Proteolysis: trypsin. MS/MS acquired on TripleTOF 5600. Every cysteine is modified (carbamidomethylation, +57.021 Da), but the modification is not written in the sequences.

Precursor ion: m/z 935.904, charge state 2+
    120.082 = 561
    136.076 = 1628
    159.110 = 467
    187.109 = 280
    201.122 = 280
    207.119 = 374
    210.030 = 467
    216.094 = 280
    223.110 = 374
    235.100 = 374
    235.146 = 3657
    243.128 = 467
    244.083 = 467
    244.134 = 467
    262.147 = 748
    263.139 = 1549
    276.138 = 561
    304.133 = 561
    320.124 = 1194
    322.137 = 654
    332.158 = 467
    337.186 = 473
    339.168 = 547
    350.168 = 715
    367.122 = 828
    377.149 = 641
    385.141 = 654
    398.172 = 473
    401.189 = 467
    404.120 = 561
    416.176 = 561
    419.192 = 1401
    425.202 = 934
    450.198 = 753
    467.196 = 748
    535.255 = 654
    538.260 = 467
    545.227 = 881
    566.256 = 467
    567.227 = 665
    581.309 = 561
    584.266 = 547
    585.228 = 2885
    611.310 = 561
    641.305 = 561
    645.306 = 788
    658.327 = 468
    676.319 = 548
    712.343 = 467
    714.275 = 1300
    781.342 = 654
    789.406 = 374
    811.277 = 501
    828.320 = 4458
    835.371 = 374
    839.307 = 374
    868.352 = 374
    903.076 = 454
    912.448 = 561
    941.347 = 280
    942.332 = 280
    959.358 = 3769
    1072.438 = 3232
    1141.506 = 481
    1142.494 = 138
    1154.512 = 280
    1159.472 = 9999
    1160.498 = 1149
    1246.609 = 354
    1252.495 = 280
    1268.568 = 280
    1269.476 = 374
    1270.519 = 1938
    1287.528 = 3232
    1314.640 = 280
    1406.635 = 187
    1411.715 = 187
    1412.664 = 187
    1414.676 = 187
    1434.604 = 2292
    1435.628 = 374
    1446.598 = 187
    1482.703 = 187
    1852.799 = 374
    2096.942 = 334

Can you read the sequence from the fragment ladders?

The precursor at m/z 935.904, charge 2+, has a neutral mass of 1869.793 Da.

y ladder from the C-terminus, baseline water + proton = 19.018:
y 425.202: +406.184 = unidentified residues
y 585.228: +160.026 = C(+57.02)
y 714.275: +129.047 = E
y 828.320: +114.045 = N
y 959.358: +131.038 = M
y 1072.438: +113.080 = L/I
y 1159.472: +87.034 = S
y 1287.528: +128.056 = Q
y 1434.604: +147.076 = F
Difference between MH+ and the last y ion: 436.20 = unidentified residues

Starting from a proton (1.007), the b series reads from the N-terminus:
b2 263.139: +262.132 = a gap that could be V + Y
b3 350.168: +87.029 = S
b5 584.266: +234.098 = a gap that could be A + Y, or F + S, or H + P
b 912.448: +328.182 = unidentified residues
b 1446.598: +534.150 = unidentified residues
Remainder from the last b ion to MH+ minus water: 406.19 = unidentified residues

Joining the ladders at b 350.168 and y 1434.604: 87.04 = S

Combined: [262.132]SSFQSLMNEC[406.184]. These steps give only the mass of each gap. I and L are not distinguished.

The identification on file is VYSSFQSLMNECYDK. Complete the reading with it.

- VY: calculated 262.132, observed 262.132
- YDK: calculated 406.185, observed 406.184
Whole peptide: calculated 1869.791 Da, measured 1869.793.

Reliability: confident
Fragment assignments:
  120.08 imm F
  136.08 imm Y
  201.12 internal-SL
  235.15 a2
  263.14 b2
  322.14 internal-SSF
  332.16 b3-H2O
  350.17 b3
  404.12 internal-NEC
  419.19 b4-H2O
  425.20 y3
  450.20 internal-SSFQ
  566.26 b5-H2O
  567.23 y4-H2O
  584.27 b5
  585.23 y4
  714.28 y5
  781.34 b7-H2O
  811.28 y6-NH3
  828.32 y6
  912.45 b8
  941.35 y7-H2O
  942.33 y7-NH3
  959.36 y7
  1072.44 y8
  1159.47 y9
  1268.57 b11-H2O
  1270.52 y10-NH3
  1287.53 y10
  1434.60 y11
  1446.60 b12